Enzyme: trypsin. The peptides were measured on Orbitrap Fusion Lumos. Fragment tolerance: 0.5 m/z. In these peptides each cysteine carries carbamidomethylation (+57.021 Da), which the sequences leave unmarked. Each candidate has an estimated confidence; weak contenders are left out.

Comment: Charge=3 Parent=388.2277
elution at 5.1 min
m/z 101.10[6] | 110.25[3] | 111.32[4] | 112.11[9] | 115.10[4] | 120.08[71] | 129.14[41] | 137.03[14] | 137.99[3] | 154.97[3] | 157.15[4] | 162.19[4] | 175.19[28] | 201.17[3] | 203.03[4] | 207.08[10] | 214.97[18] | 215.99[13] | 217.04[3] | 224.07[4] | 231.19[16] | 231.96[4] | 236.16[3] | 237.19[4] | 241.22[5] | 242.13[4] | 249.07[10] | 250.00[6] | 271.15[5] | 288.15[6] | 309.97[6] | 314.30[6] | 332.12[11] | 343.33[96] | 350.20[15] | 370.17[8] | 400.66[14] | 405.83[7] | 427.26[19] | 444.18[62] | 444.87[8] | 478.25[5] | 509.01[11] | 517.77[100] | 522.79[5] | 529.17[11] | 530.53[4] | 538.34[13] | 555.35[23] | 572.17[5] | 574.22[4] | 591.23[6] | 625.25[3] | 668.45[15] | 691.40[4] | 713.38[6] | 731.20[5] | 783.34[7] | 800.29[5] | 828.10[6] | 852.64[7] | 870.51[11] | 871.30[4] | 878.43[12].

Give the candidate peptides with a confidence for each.
KFSDIQIRR (very strong)

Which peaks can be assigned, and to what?
a1 = 101.10, immonium F = 120.08, y1 = 175.19, y5++ = 343.33, y6++ = 400.66, y3-NH3 = 427.26, y3 or y7++ = 444.18, b4 = 478.25, y8-H2O++ = 509.01, y8++ = 517.77, y4-NH3 = 555.35, b5 = 591.23, y5-NH3 = 668.45, y7-NH3 = 870.51

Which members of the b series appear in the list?
b4 and b5.